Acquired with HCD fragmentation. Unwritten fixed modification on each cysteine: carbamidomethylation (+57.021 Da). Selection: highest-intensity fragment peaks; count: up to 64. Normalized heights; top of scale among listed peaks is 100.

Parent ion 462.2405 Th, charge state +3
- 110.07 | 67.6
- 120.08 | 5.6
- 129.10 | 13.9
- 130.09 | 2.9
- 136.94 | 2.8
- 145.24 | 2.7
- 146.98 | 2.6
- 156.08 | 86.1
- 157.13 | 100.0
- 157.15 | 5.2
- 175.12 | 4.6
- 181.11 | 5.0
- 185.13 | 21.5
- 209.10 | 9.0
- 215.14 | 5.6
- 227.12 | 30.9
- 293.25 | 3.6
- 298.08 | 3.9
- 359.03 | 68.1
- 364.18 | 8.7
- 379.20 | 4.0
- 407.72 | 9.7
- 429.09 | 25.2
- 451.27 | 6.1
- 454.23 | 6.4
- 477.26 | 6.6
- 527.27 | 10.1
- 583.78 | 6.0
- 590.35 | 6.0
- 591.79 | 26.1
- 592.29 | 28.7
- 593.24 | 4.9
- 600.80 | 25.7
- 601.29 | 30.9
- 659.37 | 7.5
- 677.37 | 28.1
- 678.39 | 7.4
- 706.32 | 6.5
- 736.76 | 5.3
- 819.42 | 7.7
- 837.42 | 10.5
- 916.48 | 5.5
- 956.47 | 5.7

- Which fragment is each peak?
  156.08 -> y1 +H, 227.12 -> y2 +A, 364.18 -> y3 +H, 477.26 -> y4 +L, 590.35 -> y5 +L, 677.37 -> y6 +S, 407.72 -> y7 2+ +H, 600.80 -> y10 2+ +EEQ, 185.13 -> b2 +AL, 209.10 -> y2-H2O, 659.37 -> y6-H2O, 527.27 -> y9-H2O 2+, 591.79 -> y10-H2O 2+, 592.29 -> y10-NH3 2+, 157.13 -> a2, 451.27 -> int HSLL, 110.07 -> immonium H, 601.29 -> y10 2+ M+1

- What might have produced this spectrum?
  ALEEQHSLLHAH
Est. probability: 99%